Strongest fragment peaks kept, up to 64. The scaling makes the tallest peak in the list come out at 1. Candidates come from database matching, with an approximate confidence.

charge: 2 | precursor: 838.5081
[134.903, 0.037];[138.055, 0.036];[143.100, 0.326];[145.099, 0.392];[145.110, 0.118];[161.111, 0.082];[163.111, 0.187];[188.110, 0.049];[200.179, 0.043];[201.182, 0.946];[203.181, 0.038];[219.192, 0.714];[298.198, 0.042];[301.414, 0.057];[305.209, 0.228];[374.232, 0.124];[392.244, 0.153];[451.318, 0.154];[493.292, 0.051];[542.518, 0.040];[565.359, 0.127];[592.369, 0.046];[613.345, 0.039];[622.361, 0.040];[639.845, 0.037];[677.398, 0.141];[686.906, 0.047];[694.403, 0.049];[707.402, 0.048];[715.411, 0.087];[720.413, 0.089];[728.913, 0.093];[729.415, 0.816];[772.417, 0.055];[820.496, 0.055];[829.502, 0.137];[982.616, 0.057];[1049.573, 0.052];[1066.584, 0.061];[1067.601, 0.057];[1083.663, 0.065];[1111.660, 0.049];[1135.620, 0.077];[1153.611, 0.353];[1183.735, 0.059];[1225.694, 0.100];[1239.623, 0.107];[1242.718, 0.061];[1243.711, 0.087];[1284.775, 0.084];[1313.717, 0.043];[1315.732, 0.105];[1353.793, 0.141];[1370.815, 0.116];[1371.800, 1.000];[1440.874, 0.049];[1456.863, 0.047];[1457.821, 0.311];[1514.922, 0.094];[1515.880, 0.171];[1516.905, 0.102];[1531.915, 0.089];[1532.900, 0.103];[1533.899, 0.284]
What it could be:
#1 [iTRAQ8plex]-STGK[iTRAQ8plex]ENK[iTRAQ8plex], fairly high, 90%
Modified residues: an iTRAQ 8-plex tag on the N-terminus, an iTRAQ 8-plex tag on K4 and an iTRAQ 8-plex tag on K7
Formula: C51[13C]21H126N19[15N]3O22
Precursor mass error: -1.0 ppm
Bond coverage: 5 of 6
Order taken from the database: G3-K4
Labelled peaks:
[134.903, 0.037] <none>;[138.055, 0.036] <none>;[143.100, 0.326] <none>;[145.099, 0.392] <none>;[145.110, 0.118] <none>;[161.111, 0.082] <none>;[163.111, 0.187] <none>;[188.110, 0.049] <none>;[200.179, 0.043] <none>;[201.182, 0.946] <none>;[203.181, 0.038] <none>;[219.192, 0.714] <none>;[298.198, 0.042] <none>;[301.414, 0.057] <none>;[305.209, 0.228] <none>;[374.232, 0.124] <none>;[392.244, 0.153] <b1+>;[451.318, 0.154] <y1+>;[493.292, 0.051] <b2+>;[542.518, 0.040] <none>;[565.359, 0.127] <y2+>;[592.369, 0.046] <y5++>;[613.345, 0.039] <b6++>;[622.361, 0.040] <none>;[639.845, 0.037] <none>;[677.398, 0.141] <none>;[686.906, 0.047] <none>;[694.403, 0.049] <y3+>;[707.402, 0.048] <none>;[715.411, 0.087] <none>;[720.413, 0.089] <none>;[728.913, 0.093] <none>;[729.415, 0.816] <none>;[772.417, 0.055] <none>;[820.496, 0.055] <none>;[829.502, 0.137] <precursor-H2O++>;[982.616, 0.057] <b4+>;[1049.573, 0.052] <none>;[1066.584, 0.061] <none>;[1067.601, 0.057] <none>;[1083.663, 0.065] <a5+>;[1111.660, 0.049] <b5+>;[1135.620, 0.077] <none>;[1153.611, 0.353] <none>;[1183.735, 0.059] <y5+>;[1225.694, 0.100] <b6+>;[1239.623, 0.107] <none>;[1242.718, 0.061] <none>;[1243.711, 0.087] <none>;[1284.775, 0.084] <y6+>;[1313.717, 0.043] <none>;[1315.732, 0.105] <none>;[1353.793, 0.141] <none>;[1370.815, 0.116] <none>;[1371.800, 1.000] <none>;[1440.874, 0.049] <none>;[1456.863, 0.047] <none>;[1457.821, 0.311] <none>;[1514.922, 0.094] <none>;[1515.880, 0.171] <none>;[1516.905, 0.102] <none>;[1531.915, 0.089] <none>;[1532.900, 0.103] <none>;[1533.899, 0.284] <none>

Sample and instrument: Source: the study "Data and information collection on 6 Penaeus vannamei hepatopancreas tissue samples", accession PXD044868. The sample was taken from Penaeus vannamei. Sample conditions: material: hepatopancreas; treatment: white spot syndrome virus infection; time: 12 h post infection. Protease used: trypsin. The measurements were made on Q Exactive HF.